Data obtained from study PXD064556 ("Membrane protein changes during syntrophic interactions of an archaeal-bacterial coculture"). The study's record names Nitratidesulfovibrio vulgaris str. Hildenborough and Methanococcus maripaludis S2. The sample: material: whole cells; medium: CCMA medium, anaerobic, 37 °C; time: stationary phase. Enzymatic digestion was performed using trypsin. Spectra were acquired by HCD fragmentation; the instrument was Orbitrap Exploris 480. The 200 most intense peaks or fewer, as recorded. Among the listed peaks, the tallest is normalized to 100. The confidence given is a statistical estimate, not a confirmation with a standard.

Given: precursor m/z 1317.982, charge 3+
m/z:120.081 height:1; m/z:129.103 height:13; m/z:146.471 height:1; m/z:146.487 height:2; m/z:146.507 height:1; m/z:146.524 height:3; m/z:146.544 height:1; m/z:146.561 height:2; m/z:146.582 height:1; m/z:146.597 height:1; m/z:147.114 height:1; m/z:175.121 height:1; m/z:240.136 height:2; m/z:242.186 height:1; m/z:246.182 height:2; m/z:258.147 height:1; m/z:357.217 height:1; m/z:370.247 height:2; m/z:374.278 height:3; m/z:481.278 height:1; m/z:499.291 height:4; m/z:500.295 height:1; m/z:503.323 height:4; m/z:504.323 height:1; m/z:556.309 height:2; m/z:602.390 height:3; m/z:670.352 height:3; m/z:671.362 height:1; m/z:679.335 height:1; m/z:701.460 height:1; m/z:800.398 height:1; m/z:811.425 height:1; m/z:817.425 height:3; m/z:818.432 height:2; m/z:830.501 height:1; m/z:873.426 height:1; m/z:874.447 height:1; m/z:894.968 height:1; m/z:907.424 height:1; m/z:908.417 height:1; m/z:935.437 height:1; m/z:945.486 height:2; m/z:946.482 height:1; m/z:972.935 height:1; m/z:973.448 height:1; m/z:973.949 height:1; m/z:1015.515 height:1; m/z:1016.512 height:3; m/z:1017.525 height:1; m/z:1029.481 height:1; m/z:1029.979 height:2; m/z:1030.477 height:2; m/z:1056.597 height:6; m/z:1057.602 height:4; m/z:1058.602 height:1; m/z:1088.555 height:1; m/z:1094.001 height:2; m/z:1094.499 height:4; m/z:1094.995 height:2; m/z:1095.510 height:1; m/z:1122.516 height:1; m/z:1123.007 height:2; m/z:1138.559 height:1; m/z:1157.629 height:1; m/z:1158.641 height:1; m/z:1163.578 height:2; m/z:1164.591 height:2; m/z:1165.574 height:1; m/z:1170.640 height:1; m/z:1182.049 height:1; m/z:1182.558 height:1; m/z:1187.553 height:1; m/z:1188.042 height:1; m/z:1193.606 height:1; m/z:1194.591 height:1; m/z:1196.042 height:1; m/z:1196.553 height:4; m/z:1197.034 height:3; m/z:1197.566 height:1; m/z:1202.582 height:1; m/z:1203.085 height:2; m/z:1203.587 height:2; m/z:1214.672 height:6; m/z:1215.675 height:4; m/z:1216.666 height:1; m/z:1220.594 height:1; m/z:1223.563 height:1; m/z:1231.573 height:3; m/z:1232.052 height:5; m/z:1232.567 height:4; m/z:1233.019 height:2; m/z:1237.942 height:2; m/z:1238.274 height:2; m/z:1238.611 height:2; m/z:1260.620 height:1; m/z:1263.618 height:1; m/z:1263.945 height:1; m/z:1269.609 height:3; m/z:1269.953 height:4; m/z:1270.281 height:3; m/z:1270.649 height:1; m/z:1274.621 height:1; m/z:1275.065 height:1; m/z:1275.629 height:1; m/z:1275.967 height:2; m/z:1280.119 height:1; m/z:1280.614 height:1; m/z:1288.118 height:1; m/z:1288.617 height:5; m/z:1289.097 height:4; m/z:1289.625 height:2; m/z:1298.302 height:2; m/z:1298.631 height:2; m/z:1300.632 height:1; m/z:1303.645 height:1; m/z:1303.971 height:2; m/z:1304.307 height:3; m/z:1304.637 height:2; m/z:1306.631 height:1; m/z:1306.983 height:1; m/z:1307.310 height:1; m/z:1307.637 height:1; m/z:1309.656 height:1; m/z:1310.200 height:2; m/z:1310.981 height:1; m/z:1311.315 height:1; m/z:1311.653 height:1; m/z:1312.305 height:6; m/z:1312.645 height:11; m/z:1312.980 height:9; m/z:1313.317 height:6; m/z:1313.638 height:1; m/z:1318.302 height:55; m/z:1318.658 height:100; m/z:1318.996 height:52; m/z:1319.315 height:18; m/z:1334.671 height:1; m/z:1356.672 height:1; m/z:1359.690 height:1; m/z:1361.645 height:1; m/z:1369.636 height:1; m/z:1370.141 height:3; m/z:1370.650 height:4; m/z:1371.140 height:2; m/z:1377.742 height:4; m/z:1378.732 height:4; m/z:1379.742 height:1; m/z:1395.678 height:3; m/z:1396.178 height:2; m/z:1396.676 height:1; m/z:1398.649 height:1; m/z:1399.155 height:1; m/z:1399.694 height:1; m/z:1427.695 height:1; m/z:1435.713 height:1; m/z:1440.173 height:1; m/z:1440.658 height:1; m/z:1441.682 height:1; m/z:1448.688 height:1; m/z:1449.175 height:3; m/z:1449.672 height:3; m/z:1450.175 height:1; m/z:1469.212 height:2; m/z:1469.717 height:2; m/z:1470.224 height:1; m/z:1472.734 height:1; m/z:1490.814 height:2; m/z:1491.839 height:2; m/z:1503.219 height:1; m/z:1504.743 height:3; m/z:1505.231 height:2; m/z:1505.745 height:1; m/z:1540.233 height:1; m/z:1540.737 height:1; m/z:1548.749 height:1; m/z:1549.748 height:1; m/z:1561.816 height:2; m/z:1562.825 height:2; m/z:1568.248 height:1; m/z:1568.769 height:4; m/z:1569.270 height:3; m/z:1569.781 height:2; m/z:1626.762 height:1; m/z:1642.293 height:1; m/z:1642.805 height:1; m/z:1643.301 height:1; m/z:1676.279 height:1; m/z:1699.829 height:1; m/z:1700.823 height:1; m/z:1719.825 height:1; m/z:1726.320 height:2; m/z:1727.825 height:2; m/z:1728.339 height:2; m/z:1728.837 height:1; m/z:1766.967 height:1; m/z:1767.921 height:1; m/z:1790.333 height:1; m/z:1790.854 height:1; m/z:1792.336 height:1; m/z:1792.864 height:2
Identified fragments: imm. F = 120.08, y1-H2O = 129.10, y1 = 147.11, int KE-H2O = 240.14, int LK = 242.19, y2 = 246.18, int KE = 258.15, int VEK = 357.22, b4 = 370.25, y3 = 374.28, b5-H2O = 481.28, b5 = 499.29, b5 isotope = 500.30, y4 = 503.32, y4 isotope = 504.32, b6 = 556.31, y5 = 602.39, b7 = 670.35, b7 isotope = 671.36, y6 = 701.46, b8-NH3 = 800.40, b8 = 817.43, b8 isotope = 818.43, y7 = 830.50, b9 = 874.45, b18++ = 907.42, b10 = 945.49, b10 isotope = 946.48, b19++ = 972.94, b11 = 1016.51, b20++ = 1029.48, b20++ isotope = 1029.98, b20++ 2nd isotope = 1030.48, y9 = 1056.60, y9 isotope = 1057.60, y9 2nd isotope = 1058.60, b21++ = 1094.00, b21++ isotope = 1094.50, b21++ 2nd isotope = 1095.00, b22++ = 1122.52, y10 = 1157.63, y10 isotope = 1158.64, b12 = 1163.58, b12 isotope = 1164.59, y21-H2O++ = 1193.61, b23++ = 1196.04, b23++ isotope = 1196.55, y21++ = 1202.58, y21++ isotope = 1203.09, y21++ 2nd isotope = 1203.59, y11 = 1214.67, y11 isotope = 1215.68, b13 = 1220.59, b24++ = 1231.57, b25++ = 1288.12, y23-H2O++ = 1300.63, y23++ = 1309.66, parent-NH3+++ = 1312.31, parent-NH3+++ isotope = 1312.65, parent-NH3+++ 2nd isotope = 1312.98, parent-NH3+++ 3rd isotope = 1313.32, b14 = 1334.67, b26++ = 1369.64, b26++ isotope = 1370.14, b26++ 2nd isotope = 1370.65, b26++ 3rd isotope = 1371.14, y12 = 1377.74, b28-NH3++ = 1440.17, b28++ = 1448.69, y13 = 1490.81, b16 = 1548.75, b16 isotope = 1549.75, y29++ = 1568.25
Top hit: AGLKEGNFGAAFGNVDENMLEGFALYGTPEEVVEKVK, carrying a sodium ion in place of a proton (+21.982 Da) at an undetermined site
Confidence in the match: fairly confident, 90%
Protein match: 5,10-methylenetetrahydromethanopterin reductase (mer, Q6M159)
Protein's organism: Methanococcus maripaludis